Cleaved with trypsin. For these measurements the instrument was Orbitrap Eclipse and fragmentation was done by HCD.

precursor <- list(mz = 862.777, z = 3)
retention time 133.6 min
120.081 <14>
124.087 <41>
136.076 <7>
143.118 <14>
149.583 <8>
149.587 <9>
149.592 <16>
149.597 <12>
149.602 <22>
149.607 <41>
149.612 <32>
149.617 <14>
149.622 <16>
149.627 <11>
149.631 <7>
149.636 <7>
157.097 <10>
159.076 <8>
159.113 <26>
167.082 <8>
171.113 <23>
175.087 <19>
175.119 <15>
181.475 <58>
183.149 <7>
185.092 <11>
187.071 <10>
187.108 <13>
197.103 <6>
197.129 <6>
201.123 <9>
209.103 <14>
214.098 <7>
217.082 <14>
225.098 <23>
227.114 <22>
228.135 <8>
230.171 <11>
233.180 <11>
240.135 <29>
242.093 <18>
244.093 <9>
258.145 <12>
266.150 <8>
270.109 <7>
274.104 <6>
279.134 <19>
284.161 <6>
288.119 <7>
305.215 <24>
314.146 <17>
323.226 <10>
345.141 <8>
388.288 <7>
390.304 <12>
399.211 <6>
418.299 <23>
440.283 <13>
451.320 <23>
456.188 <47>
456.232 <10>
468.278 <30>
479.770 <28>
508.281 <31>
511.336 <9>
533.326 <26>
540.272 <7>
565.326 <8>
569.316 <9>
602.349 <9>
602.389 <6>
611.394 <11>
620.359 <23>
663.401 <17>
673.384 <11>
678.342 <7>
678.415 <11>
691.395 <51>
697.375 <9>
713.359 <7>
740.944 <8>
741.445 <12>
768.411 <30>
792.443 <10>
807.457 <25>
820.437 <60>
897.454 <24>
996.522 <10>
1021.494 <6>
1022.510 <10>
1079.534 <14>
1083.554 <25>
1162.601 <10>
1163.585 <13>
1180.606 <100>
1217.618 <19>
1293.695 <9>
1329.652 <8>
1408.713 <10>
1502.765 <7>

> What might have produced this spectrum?
[+304.2071]-IDSAEW[+15.9949]GVDLPSVEAQLGSHR (90%)

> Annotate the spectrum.
1180.61 [y11]; 820.44 [b5]; 691.40 [b4]; 768.41 [y7]; 240.14 [internal LGS-18]; 533.33 [b2]; 1083.55 [y10]; 305.22 [whole tag]; 897.45 [y8]; 418.30 [b1]; 620.36 [b3]; 663.40 [a4]; 175.12 [y1]; 1079.53 [b7]; 1163.59 [y11-17]; 390.30 [a1]; 258.15 [internal LGS]; 673.38 [b4-18]; 1408.71 [y13]; 456.23 [y4]; 1022.51 [b6]; 1162.60 [y11-18]; 996.52 [y9]; 792.44 [a5]; 602.35 [b3-18]; 697.38 [y6]; 569.32 [y5]; 1293.70 [y12]; 266.15 [internal PSV-18]; 270.11 [internal SAE-18]; 288.12 [internal SAE]; 274.10 [internal DSA]; 399.21 [y3]; 284.16 [internal PSV]

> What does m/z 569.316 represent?
m/z 569.316 is identified as y5, representing the last 5 residues (LGSHR), charge 1+.